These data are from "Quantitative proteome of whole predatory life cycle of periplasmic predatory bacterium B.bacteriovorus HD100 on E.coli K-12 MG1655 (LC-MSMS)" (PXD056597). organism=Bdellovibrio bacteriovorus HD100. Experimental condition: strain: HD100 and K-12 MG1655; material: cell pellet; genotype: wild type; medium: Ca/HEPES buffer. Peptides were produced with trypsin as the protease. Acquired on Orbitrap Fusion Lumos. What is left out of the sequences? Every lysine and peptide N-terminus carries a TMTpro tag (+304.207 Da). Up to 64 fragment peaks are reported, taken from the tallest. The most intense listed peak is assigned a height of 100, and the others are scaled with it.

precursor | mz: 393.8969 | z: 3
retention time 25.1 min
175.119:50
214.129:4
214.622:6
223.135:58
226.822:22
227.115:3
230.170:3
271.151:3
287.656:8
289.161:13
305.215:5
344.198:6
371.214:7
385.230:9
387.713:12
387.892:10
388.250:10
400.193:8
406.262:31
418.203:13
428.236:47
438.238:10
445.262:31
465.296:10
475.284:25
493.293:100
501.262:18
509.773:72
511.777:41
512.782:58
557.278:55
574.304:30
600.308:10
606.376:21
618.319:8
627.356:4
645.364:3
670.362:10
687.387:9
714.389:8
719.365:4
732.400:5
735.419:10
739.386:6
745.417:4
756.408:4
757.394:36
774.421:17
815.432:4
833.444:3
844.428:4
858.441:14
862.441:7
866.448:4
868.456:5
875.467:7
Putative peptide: TSIEGGRR
Probability correct: 99%
Modifications: only the fixed ones
Elemental formula: C42[13C]7H87N15[15N]2O16
Monoisotopic mass: 1178.6692 Da
Precursor mass error: -0.3 ppm
Matched intensity: 62%
Bonds covered: 5 of 7
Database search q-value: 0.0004
From protein: PilC bacterial type II secretion system protein (pilC, Q6MMW2)
Position in protein: 110-117
Species: Bdellovibrio bacteriovorus
Observed mass: 1178.669 Da
Residues the ladder does not order: G5-R7
Labelled peaks: 493.293 b2, 223.135 y4^2+, 557.278 y5-17, 175.119 y1, 428.236 y4-17, 757.394 y7-17, 445.262 y4, 406.262 b1, 574.304 y5, 475.284 b2-18, 606.376 b3, 774.421 y7, 387.713 y7^2+, 387.892 prec-18^3+, 670.362 y6-17, 735.419 b4, 465.296 a2, 687.387 y6, 400.193 int. EGGR, 287.656 y5^2+, 371.214 y3-17, 344.198 y6^2+, 214.622 y4-17^2+, 305.215 whole tag, 756.408 y7-18, 214.129 int. GR, 271.151 int. GGR